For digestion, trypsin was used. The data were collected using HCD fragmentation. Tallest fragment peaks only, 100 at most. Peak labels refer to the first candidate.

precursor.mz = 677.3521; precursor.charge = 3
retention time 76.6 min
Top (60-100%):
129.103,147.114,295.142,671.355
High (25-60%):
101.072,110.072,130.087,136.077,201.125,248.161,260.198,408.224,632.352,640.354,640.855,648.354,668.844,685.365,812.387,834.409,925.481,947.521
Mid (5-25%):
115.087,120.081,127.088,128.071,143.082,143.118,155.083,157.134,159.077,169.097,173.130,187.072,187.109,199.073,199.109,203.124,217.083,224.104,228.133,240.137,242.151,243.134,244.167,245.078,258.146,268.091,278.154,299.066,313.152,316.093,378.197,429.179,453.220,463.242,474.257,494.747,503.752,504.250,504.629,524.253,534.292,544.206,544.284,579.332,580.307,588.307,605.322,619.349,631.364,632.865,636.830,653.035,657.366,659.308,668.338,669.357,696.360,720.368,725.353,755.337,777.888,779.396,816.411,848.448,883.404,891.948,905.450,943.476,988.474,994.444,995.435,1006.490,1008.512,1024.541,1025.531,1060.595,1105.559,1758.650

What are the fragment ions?
147.114 y1 +K, 248.161 y2 +T, 474.257 y4 +PE, 588.307 y5 +N, 725.353 y6 +H, 812.387 y7 +S, 925.481 y8 +I, 463.242 y8^2, 1024.541 y9 +V, 671.355 b7, 834.409 b8 +Y, 905.450 b9 +A, 453.220 b9^2, 1006.490 b10 +T, 503.752 b10^2, 1105.559 b11 +V, 891.948 b17^2, 129.103 y1-18, 130.087 y1-17, 816.411 b8-18, 988.474 b10-18, 494.747 b10-18^2, 544.284 b11-18^2, 157.134 a2, 110.072 imm H, 136.077 imm Y, 504.250 b10^2 iso1

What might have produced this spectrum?
* LARASGN[Deamidated]YATVISHNPETK: secure, 99%

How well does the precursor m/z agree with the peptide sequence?
m/z calculated: 677.3482. Resulting error: +5.7 ppm.

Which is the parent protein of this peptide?
Large ribosomal subunit protein uL2 (RPL8, P62917), residues 126 to 144.